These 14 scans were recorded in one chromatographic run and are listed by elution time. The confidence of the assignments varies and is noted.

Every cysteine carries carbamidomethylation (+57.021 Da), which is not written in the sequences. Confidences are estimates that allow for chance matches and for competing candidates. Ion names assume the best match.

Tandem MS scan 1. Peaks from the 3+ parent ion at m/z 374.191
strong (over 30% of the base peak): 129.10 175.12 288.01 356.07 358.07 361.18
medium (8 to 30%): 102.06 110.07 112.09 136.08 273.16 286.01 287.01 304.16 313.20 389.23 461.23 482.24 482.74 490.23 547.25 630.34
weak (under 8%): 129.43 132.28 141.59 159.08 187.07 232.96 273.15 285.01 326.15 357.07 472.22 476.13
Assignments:
| m/z | ion |
|---|---|
| 175.12 | y1 |
| 304.16 | y2 |
| 361.18 | y3 |
| 490.23 | y4 |
| 547.25 | y5 |
| 482.24 | y8 2+ |
| 313.20 | b3 |
| 630.34 | b6 |
| 472.22 | y4-H2O |
| 129.10 | a2 |
| 102.06 | imm. E |
| 112.09 | imm. R-NH3 |
| 136.08 | imm. Y |
| 482.74 | y8 2+ M+1 |
Peptide: GVRPYGEGER as its M+1 isotope
How sure: firm, 99%
Next best: none in contention

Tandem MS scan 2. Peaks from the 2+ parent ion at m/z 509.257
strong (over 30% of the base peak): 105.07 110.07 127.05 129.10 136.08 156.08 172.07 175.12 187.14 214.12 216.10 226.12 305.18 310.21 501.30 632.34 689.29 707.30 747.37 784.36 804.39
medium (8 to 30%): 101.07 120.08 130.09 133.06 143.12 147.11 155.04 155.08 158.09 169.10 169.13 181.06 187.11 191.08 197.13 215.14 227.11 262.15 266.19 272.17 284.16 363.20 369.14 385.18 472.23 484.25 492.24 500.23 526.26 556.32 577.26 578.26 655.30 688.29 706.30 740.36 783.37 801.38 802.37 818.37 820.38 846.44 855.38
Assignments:
| m/z | ion |
|---|---|
| 147.11 | y1 |
| 305.18 | y3 |
| 501.30 | y5 |
| 632.34 | y6 |
| 747.37 | y7 |
| 846.44 | y8 |
| 172.07 | b2 |
| 129.10 | y1-H2O |
| 130.09 | y1-NH3 |
| 472.23 | y9-NH3 2+ |
| 155.04 | b2-NH3 |
| 369.14 | b4-NH3 |
| 284.16 | int. PVS |
Peptide: GNVDMPVSAK
How sure: firm, 99%
Next best: none in contention

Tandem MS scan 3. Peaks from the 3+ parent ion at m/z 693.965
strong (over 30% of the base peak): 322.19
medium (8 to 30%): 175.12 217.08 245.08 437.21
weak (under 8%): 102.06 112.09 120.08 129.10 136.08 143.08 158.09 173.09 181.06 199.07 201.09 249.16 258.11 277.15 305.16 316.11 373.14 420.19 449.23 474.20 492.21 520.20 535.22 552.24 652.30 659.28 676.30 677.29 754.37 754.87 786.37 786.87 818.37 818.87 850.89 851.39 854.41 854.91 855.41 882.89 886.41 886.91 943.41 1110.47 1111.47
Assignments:
| m/z | ion |
|---|---|
| 449.23 | y5 |
| 818.37 | y17 2+ |
| 882.89 | y18 2+ |
| 245.08 | b2 |
| 316.11 | b3 |
| 129.10 | y1-H2O |
| 786.37 | y17-CH4SO 2+ |
| 850.89 | y18-CH4SO 2+ |
| 217.08 | a2 |
| 102.06 | imm. E |
| 786.87 | y17-CH4SO 2+ M+1 |
| 851.39 | y18-CH4SO 2+ M+1 |
Peptide: DEAEGGMGPHGLM[Dioxidation]IGM[Oxidation]TGSGK
How sure: speculative, 15%
Next best: DEAEGGM[Oxidation]GPHGLM[Dioxidation]IGMTGSGK - speculative, 15%; DEAEGGM[Oxidation]GPHGLMIGM[Dioxidation]TGSGK - speculative, 5%
The site of the modification is ambiguous.

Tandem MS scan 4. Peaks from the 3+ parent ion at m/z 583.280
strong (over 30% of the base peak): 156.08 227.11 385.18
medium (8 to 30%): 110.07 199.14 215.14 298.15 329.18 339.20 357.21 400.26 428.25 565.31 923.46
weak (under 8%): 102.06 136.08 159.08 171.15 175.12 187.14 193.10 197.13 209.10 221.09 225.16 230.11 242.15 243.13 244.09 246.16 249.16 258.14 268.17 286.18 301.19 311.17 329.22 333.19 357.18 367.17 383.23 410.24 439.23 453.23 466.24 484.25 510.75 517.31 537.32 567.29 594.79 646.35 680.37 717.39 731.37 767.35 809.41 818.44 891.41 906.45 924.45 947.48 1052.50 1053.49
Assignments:
| m/z | ion |
|---|---|
| 175.12 | y1 |
| 333.19 | y3 |
| 453.23 | y8 2+ |
| 510.75 | y9 2+ |
| 594.79 | y11 2+ |
| 767.35 | y14 2+ |
| 215.14 | b2 |
| 197.13 | b2-H2O |
| 187.14 | a2 |
| 102.06 | imm. E |
Peptide: ITTEDPAN[Deamidated]GFRPDTGR
How sure: fair, 70%
Next best: none in contention

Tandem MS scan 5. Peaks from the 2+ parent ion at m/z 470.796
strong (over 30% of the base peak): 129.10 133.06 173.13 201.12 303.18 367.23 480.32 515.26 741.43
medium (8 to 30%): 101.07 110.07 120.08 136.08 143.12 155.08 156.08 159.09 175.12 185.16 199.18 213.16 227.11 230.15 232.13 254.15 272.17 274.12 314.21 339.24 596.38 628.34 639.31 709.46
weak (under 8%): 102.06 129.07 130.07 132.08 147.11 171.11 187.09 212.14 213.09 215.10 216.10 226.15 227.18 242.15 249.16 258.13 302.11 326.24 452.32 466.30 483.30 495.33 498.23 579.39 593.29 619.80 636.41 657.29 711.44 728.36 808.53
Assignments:
| m/z | ion |
|---|---|
| 133.06 | y1 |
| 232.13 | y2 |
| 711.44 | y7 |
| 230.15 | b2 |
| 483.30 | b5 |
| 242.15 | b5 2+ |
| 596.38 | b6 |
| 709.46 | b7 |
| 808.53 | b8 |
| 215.10 | y2-NH3 |
| 212.14 | b2-H2O |
| 254.15 | int. PGV |
| 326.24 | int. VII |
| 367.23 | int. PGVI |
| 480.32 | int. PGVII |
| 579.39 | int. PGVIIV |
Peptide: TKPGVIIVN
How sure: firm, 98%
Next best: none in contention

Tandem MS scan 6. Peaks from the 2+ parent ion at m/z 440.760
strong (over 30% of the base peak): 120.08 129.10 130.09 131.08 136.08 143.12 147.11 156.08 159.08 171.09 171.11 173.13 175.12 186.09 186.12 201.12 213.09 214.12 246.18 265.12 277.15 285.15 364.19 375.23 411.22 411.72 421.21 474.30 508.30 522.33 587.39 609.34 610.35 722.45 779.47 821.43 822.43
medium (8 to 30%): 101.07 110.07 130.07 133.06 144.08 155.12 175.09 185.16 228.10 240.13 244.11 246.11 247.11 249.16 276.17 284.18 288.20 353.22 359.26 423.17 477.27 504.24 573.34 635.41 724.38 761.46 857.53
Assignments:
| m/z | ion |
|---|---|
| 147.11 | y1 |
| 246.18 | y2 |
| 359.26 | y3 |
| 522.33 | y4 |
| 635.41 | y5 |
| 722.45 | y6 |
| 779.47 | y7 |
| 159.08 | b2 |
| 246.11 | b3 |
| 129.10 | y1-H2O |
| 130.09 | y1-NH3 |
| 761.46 | y7-H2O |
| 228.10 | b3-H2O |
| 504.24 | b5-H2O |
| 131.08 | a2 |
| 364.19 | int. SIY |
| 421.21 | int. GSIY |
| 477.27 | int. SIYI |
| 136.08 | imm. Y |
Peptide: TGSIYIVK
How sure: firm, 99%
Next best: none in contention

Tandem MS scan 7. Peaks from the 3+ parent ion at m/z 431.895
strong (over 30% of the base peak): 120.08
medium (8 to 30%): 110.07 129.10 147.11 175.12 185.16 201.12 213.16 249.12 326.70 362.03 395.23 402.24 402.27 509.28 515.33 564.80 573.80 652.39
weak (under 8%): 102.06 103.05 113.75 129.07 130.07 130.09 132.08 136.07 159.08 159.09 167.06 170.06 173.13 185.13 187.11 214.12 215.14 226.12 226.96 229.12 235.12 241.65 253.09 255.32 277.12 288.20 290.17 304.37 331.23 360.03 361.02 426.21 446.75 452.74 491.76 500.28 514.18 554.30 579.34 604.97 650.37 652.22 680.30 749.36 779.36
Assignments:
| m/z | ion |
|---|---|
| 175.12 | y1 |
| 288.20 | y2 |
| 402.24 | y3 |
| 515.33 | y4 |
| 652.39 | y5 |
| 326.70 | y5 2+ |
| 395.23 | y6 2+ |
| 452.74 | y7 2+ |
| 509.28 | y8 2+ |
| 573.80 | y9 2+ |
| 277.12 | b2 |
| 500.28 | y8-H2O 2+ |
| 564.80 | y9-H2O 2+ |
| 249.12 | a2 |
| 426.21 | precursor-NH3 3+ |
| 201.12 | int. LD-CO |
| 229.12 | int. LD |
| 253.09 | int. DH |
| 102.06 | imm. E |
| 110.07 | imm. H |
| 120.08 | imm. F |
Peptide: FELDHHINLR
How sure: firm, 99%
Next best: none in contention

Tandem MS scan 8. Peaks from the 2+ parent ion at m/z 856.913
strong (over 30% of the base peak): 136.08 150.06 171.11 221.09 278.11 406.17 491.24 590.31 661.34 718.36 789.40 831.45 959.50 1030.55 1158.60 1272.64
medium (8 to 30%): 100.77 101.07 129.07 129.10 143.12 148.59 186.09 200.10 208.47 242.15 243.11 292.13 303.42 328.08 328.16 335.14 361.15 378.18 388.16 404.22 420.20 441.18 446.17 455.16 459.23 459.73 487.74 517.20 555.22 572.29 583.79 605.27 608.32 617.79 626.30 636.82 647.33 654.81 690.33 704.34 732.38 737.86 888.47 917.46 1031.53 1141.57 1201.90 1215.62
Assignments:
| m/z | ion |
|---|---|
| 150.06 | y1 |
| 221.09 | y2 |
| 278.11 | y3 |
| 441.18 | y4 |
| 555.22 | y6 |
| 171.11 | b2 |
| 242.15 | b3 |
| 590.31 | b7 |
| 661.34 | b8 |
| 732.38 | b9 |
| 831.45 | b10 |
| 888.47 | b11 |
| 959.50 | b12 |
| 1030.55 | b13 |
| 1158.60 | b14 |
| 1215.62 | b15 |
| 608.32 | b15 2+ |
| 1272.64 | b16 |
| 636.82 | b16 2+ |
| 718.36 | b17 2+ |
| 572.29 | b7-H2O |
| 1141.57 | b14-NH3 |
| 737.86 | b18-H2O 2+ |
| 143.12 | a2 |
| 129.07 | int. GA |
| 186.09 | int. QG |
| 200.10 | int. AQ |
| 243.11 | int. QGG |
| 292.13 | int. YGA |
| 328.16 | int. GAAQ |
| 335.14 | int. GGYG |
| 406.17 | int. QGGY |
| 420.20 | int. PGGHA |
| 491.24 | int. PGGHAA |
| 101.07 | imm. Q |
| 136.08 | imm. Y |
Peptide: GLAPGGHAAVGAAQGGYGAM
How sure: firm, 99%
Next best: none in contention

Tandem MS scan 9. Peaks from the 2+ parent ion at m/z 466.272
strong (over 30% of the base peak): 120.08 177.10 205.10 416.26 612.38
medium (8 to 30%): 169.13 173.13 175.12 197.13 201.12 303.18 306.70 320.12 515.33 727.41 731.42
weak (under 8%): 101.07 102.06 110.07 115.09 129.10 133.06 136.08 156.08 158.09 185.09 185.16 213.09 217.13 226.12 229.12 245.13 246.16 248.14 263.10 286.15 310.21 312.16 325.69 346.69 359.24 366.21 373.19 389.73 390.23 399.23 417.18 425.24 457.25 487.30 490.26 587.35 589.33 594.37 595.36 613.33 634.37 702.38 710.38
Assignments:
| m/z | ion |
|---|---|
| 175.12 | y1 |
| 246.16 | y2 |
| 359.24 | y3 |
| 487.30 | y4 |
| 634.37 | y5 |
| 731.42 | y6 |
| 366.21 | y6 2+ |
| 201.12 | b2 |
| 158.09 | y1-NH3 |
| 173.13 | a2 |
| 101.07 | imm. Q |
| 120.08 | imm. F |
Peptide: TVPFQIAR
How sure: good, 90%
Next best: none in contention

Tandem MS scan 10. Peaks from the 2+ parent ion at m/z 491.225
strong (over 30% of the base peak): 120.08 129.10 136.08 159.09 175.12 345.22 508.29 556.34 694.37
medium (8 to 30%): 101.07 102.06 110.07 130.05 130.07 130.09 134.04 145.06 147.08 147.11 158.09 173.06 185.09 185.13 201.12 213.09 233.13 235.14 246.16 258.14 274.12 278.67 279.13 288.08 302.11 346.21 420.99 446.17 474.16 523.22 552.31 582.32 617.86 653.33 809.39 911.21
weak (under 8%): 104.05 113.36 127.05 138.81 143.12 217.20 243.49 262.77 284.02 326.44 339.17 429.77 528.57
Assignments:
| m/z | ion |
|---|---|
| 175.12 | y1 |
| 246.16 | y2 |
| 345.22 | y3 |
| 508.29 | y4 |
| 694.37 | y5 |
| 809.39 | y6 |
| 173.06 | b2 |
| 288.08 | b3 |
| 474.16 | b4 |
| 158.09 | y1-NH3 |
| 339.17 | y5-NH3 2+ |
| 145.06 | a2 |
| 446.17 | a4 |
| 274.12 | int. DW-CO |
| 302.11 | int. DW |
| 136.08 | imm. Y |
| 159.09 | imm. W |
Peptide: N[Deamidated]GDWYVAR
How sure: firm, 98%
Next best: none in contention

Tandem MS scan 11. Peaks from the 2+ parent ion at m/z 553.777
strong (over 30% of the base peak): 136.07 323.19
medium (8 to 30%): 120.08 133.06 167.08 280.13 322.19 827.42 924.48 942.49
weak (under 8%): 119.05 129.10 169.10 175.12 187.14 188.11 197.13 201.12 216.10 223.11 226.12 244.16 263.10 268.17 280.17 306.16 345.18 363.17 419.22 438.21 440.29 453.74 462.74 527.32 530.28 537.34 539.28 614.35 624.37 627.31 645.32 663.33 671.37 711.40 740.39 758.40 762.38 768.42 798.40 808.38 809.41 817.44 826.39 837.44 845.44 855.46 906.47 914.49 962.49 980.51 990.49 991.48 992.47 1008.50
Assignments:
| m/z | ion |
|---|---|
| 133.06 | y1 |
| 280.13 | y2 |
| 762.38 | y7 |
| 962.49 | y9 |
| 345.18 | b4 |
| 827.42 | b9 |
| 263.10 | y2-NH3 |
| 226.12 | b3-H2O |
| 809.41 | b9-H2O |
| 120.08 | imm. F |
Peptide: GSVTPAVSQFN
How sure: fair, 65%
Next best: none in contention

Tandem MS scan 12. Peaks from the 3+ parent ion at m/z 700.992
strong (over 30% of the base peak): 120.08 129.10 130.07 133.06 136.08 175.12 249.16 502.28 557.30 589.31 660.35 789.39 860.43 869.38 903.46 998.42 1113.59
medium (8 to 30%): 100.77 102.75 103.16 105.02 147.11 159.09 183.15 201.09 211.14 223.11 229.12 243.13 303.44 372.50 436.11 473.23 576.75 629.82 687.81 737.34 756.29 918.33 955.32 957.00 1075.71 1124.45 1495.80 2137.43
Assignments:
| m/z | ion |
|---|---|
| 175.12 | y1 |
| 502.28 | y4 |
| 589.31 | y5 |
| 660.35 | y6 |
| 789.39 | y7 |
| 860.43 | y8 |
| 756.29 | b6 |
| 869.38 | b7 |
| 998.42 | b8 |
| 243.13 | y4-NH3 2+ |
| 576.75 | b10-H2O 2+ |
| 136.08 | imm. Y |
Peptide: N[Deamidated]HYPQDIEATAAEASPMVR
How sure: good, 85%
Next best: NHYPQ[Deamidated]DIEATAAEASPMVR - speculative, 10%
The site of the modification is ambiguous.

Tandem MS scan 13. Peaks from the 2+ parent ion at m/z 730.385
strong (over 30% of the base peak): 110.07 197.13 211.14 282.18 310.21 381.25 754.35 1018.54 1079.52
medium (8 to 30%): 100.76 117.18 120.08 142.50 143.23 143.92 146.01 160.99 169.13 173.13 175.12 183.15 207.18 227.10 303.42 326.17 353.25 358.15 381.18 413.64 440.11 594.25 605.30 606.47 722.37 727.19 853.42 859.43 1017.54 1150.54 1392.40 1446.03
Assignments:
| m/z | ion |
|---|---|
| 358.15 | y3 |
| 754.35 | y7 |
| 853.42 | y8 |
| 1079.52 | y10 |
| 1150.54 | y11 |
| 197.13 | b2 |
| 310.21 | b3 |
| 381.25 | b4 |
| 169.13 | a2 |
| 353.25 | a4 |
| 183.15 | int. PL-CO |
| 211.14 | int. PL |
| 227.10 | int. PE |
| 282.18 | int. PLA |
| 326.17 | int. PEV |
| 605.30 | int. PGELHA |
| 110.07 | imm. H |
Peptide: VPLAPEVPGELHAM
How sure: good, 90%
Next best: none in contention

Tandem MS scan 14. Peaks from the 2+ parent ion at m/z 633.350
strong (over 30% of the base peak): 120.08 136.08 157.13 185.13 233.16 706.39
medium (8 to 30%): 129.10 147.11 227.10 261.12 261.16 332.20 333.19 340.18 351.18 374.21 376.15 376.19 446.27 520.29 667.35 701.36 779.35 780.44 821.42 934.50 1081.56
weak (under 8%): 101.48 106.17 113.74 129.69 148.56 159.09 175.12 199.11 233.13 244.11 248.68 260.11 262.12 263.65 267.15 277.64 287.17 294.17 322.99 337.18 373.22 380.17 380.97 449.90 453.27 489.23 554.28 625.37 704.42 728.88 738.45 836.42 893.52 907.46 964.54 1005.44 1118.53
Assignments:
| m/z | ion |
|---|---|
| 147.11 | y1 |
| 333.19 | y2 |
| 446.27 | y3 |
| 706.39 | y5 |
| 821.42 | y6 |
| 934.50 | y7 |
| 1081.56 | y8 |
| 185.13 | b2 |
| 332.20 | b3 |
| 129.10 | y1-H2O |
| 157.13 | a2 |
| 233.13 | int. PY-CO |
| 233.16 | int. LF-CO |
| 261.12 | int. PY |
| 261.16 | int. LF |
| 374.21 | int. PYL |
| 376.15 | int. DPY |
| 376.19 | int. FLD |
| 489.23 | int. LDPY |
| 120.08 | imm. F |
| 136.08 | imm. Y |
| 159.09 | imm. W |
Peptide: ALFLDPYLWK
How sure: firm, 99%
Next best: none in contention

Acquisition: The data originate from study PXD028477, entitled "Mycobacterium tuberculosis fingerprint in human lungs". Organisms in this study: Homo sapiens and Mycobacterium tuberculosis H37Rv. Sample conditions: material: exhaled breath condensate; extract: total protein, trypsin digest. The proteins were cleaved with trypsin. These spectra were measured on Q Exactive HF-X.